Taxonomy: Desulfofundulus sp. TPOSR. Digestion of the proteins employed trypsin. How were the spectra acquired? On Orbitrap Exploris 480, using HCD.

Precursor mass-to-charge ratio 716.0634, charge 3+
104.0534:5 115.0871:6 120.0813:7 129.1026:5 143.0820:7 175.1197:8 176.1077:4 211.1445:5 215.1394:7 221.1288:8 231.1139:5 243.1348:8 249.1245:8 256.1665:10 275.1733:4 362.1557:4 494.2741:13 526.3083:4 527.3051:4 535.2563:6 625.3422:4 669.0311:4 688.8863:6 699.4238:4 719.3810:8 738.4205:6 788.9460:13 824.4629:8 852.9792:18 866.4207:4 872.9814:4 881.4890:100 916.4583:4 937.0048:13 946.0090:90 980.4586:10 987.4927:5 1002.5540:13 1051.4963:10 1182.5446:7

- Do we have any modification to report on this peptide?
  No, nothing to report.

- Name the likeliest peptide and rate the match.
  AAIEGGATVIQLREKDFTAR (confident)

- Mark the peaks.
  175.12 (y1), 494.27 (y4), 688.89 (y11 2+), 738.42 (y12 2+), 788.95 (y13 2+), 824.46 (y14 2+), 852.98 (y15 2+), 881.49 (y16 2+), 946.01 (y17 2+), 1002.55 (y18 2+), 143.08 (b2), 256.17 (b3), 719.38 (y6-H2O), 872.98 (y16-NH3 2+), 937.00 (y17-H2O 2+), 115.09 (a2), 215.14 (internal IE-CO), 243.13 (internal IE), 120.08 (imm(F))
Likely interfering peptide: FTMANM[Oxidation]AIEMGAK (2+), giving 249.12 (b2), 275.17 (y3), 535.26 (y5), 980.46 (y9), 1051.50 (y10)